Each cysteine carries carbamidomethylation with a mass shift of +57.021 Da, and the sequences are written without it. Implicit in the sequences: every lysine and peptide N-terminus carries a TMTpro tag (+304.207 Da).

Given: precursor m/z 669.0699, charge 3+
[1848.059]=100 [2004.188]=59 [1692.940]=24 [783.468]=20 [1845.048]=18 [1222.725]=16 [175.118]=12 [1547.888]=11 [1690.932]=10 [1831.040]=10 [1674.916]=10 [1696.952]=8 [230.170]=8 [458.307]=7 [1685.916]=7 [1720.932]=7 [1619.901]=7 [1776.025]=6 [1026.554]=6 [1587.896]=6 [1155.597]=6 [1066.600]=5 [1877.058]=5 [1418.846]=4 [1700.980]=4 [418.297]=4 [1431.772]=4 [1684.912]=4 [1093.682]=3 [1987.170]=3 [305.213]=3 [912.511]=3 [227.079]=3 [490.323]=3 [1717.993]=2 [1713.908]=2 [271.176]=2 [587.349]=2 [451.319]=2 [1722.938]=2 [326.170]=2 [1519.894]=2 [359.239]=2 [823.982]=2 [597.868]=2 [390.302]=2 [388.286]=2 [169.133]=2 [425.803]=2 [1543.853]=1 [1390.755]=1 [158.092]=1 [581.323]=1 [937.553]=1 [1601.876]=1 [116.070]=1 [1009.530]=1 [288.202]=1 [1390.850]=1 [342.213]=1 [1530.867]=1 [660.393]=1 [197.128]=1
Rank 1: LKENEPVEVALR
ID confidence: 99%
Modifications: only the fixed ones
Monoisotopic mass: 2004.1865 Da
Mass error: +0.7 ppm
Share of listed intensity explained: 29%
Bonds covered: 11 of 11
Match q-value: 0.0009
Fragment annotation:
  158.092 y1-NH3
  175.118 y1
  271.176 y2-NH3
  288.202 y2
  305.213 cleaved tag
  326.170 int(EPV)
  342.213 y3-NH3
  359.239 y3
  390.302 a1
  418.297 b1
  425.803 b2²⁺
  458.307 y4
  490.323 b3²⁺
  587.349 y5
  660.393 b6²⁺
  783.468 y7
  823.982 b9²⁺
  912.511 y8
  1009.530 y9-NH3
  1026.554 y9
  1093.682 b4
  1155.597 y10
  1222.725 b5
  1390.850 a7
  1418.846 b7
  1519.894 a8
  1530.867 b8-NH3
  1547.888 b8
  1587.896 y11
  1700.980 b10-NH3
  1717.993 b10

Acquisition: For digestion, trypsin was used. Analysis was carried out on Orbitrap Exploris 480. Where isotope peaks gave a fragment's charge, it was converted to its singly charged m/z.